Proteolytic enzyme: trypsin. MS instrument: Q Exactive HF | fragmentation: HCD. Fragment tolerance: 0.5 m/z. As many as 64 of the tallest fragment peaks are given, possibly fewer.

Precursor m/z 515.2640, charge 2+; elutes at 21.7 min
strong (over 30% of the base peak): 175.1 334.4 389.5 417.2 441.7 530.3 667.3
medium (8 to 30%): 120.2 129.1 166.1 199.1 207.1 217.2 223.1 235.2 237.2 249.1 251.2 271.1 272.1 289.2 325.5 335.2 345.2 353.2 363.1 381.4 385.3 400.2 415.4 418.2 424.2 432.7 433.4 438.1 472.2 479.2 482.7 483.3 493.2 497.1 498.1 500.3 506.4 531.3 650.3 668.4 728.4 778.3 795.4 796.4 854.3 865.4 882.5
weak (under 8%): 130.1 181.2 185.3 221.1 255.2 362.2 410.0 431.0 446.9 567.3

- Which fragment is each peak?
  175.1 → y1 +R
289.2 → y2 +N
417.2 → y3 +Q
530.3 → y4 +L
667.3 → y5 +H
334.4 → y5²⁺
795.4 → y6 +Q
882.5 → y7 +S
441.7 → y7²⁺
235.2 → b2 +FS
363.1 → b3 +Q
500.3 → b4 +H
271.1 → y2-H2O
272.1 → y2-NH3
400.2 → y3-NH3
650.3 → y5-NH3
865.4 → y7-NH3
217.2 → b2-H2O
345.2 → b3-H2O
362.2 → b6-H2O²⁺
207.1 → a2
506.4 → prec-H2O²⁺
418.2 → y3 iso1
531.3 → y4 iso1
668.4 → y5 iso1
796.4 → y6 iso1

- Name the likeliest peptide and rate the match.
  FSQHLQNR 99%

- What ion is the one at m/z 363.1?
  m/z 363.1 corresponds to b3, i.e. the first 3 residues (FSQ), charge 1+.

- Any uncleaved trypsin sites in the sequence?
  It has none.

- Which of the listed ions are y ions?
  y1, y2, y3, y4, y5, y6 and y7.

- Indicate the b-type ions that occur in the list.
  b2, b3 and b4.